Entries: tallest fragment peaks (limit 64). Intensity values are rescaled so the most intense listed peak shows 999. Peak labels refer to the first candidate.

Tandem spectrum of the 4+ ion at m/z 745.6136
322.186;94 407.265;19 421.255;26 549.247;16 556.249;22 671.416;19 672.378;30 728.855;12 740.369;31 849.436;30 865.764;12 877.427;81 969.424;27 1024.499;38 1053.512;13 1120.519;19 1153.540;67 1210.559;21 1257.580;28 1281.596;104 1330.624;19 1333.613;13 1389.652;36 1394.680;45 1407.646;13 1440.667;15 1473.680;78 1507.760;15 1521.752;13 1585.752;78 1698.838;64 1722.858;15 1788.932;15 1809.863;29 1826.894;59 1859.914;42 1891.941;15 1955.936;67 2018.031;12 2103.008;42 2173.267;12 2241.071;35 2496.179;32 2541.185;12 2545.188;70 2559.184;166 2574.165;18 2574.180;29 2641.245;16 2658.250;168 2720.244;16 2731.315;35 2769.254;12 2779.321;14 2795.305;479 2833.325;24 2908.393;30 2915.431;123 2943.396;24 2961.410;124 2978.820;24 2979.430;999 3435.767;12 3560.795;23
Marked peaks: y3 (407.27), y5 (672.38), y8 (1120.52), y9 (1257.58), y13 (1585.75), y14 (1698.84), y15 (1826.89), y16 (1955.94), y17 (2103.01), y21 (2559.18), y22 (2658.25), y23 (2795.31), y24 (2908.39), b3 (322.19), b4 (421.26), b7 (740.37), b8 (877.43), b9 (1024.50), b10 (1153.54), b11 (1281.60), b12 (1394.68), b13 (1507.76), b16 (1722.86), b17 (1859.91), b23 (2720.24), b24 (2833.33), y13-CH4SO (1521.75), y15-NH3 (1809.86), y16-CH4SO (1891.94), y21-H2O (2541.19), y23-CH4SO (2731.32), y23-NH3 2+ (1389.65), a8 (849.44), p (2979.43)
Candidate: ALHVGFDHFEQLLSGAHWM[Oxidation]DQHFLK
ID confidence: very high
Mods: oxidation on M19 | Elemental formula: C138H195N37O36S | Monoisotopic mass: 2978.4286 Da | Intensity explained: 78% | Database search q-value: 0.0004 | Protein match: Glucose-6-phosphate isomerase (Gpi, P06745) | Taxon: Mus musculus | Observed mass: 2978.425 Da | Order taken from the database: G5-D7, S14-A16, W18-D20, Q21-H22

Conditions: The biological source of the sample is Mus musculus. The sample: treatment: proximity-dependent biotinylation of Lima1 interactors; extract: anti-biotin antibody enrichment of biotinylated peptides. Cleavage enzyme: trypsin. The spectra were recorded on timsTOF Pro. Multiply charged fragments may be listed at their singly charged m/z, since the data were charge-deconvoluted.